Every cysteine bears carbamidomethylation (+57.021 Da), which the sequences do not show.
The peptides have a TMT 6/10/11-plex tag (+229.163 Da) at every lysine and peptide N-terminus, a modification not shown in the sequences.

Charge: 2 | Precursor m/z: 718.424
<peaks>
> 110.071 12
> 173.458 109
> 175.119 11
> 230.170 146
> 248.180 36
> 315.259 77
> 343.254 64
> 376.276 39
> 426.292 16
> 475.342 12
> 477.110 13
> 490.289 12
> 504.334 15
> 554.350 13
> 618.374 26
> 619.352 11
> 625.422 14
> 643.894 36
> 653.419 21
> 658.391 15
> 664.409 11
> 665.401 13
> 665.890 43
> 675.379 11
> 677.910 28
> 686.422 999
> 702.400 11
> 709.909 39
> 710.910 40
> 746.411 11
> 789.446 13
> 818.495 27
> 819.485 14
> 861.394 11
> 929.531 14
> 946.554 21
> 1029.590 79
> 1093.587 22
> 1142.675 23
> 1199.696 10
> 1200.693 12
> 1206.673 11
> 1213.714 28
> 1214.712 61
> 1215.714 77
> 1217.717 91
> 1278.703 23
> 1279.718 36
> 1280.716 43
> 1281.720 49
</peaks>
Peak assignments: 376.276 [y1] | 504.334 [y2] | 618.374 [y3] | 818.495 [y5] | 946.554 [y6] | 1093.587 [y7] | 343.254 [b1] | 490.289 [b2] | 702.400 [y4-17] | 929.531 [y6-17] | 1029.590 [y7-64] | 426.292 [b2-64] | 554.350 [b3-64] | 653.419 [b4-64] | 315.259 [a1] | 686.422 [parent-64^2] | 709.909 [parent-17^2] | 230.170 [tag ion]
ID: IM(+15.99)QVTNQK (0.90)
Modifications: oxidation on M2; Elemental formula: C56[13C]8H112N14[15N]2O18S; Monoisotopic mass: 1434.8270 Da; Matched intensity: 64%; Bonds covered: 6 of 7; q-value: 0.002; From protein: Dynein axonemal heavy chain 8 (DNAH8, Q96JB1); Position in protein: 1721-1728; Protein's organism: Homo sapiens; Observed mass: 1434.833 Da

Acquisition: Sampled organism(s): Homo sapiens. Digestion enzyme: trypsin. Fragment spectra were generated by HCD and measured on Orbitrap Fusion.